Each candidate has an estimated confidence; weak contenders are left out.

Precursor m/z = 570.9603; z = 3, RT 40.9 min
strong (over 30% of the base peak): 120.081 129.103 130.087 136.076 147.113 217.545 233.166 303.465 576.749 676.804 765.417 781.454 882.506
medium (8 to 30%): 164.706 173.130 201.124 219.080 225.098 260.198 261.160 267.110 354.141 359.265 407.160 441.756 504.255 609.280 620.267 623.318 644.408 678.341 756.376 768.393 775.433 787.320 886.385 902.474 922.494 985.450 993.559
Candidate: LSHEVGWHYQDVIK (very strong, 99%)
Theoretical neutral mass: 1709.8526 Da; Precursor mass error: +3.8 ppm; Share of listed intensity explained: 54%; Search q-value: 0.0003; Precursor neutral mass: 1709.859 Da
Peak annotations: 129.103 -> y1-H2O+; 130.087 -> y1-NH3+; 136.076 -> immonium Y; 147.113 -> y1+; 173.130 -> a2+; 201.124 -> b2+; 225.098 -> internal SH; 260.198 -> y2+; 267.110 -> internal HE; 354.141 -> internal SHE; 359.265 -> y3+; 407.160 -> internal YQD; 504.255 -> y12+++; 623.318 -> b6+; 676.804 -> b11++; 678.341 -> y11-H2O++; 765.417 -> y6+; 902.474 -> y7+

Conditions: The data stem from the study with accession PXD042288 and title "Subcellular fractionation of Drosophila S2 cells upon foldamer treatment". Species: Drosophila melanogaster. Peptides were produced with trypsin as the protease. Spectra from Q Exactive HF, fragmentation method HCD.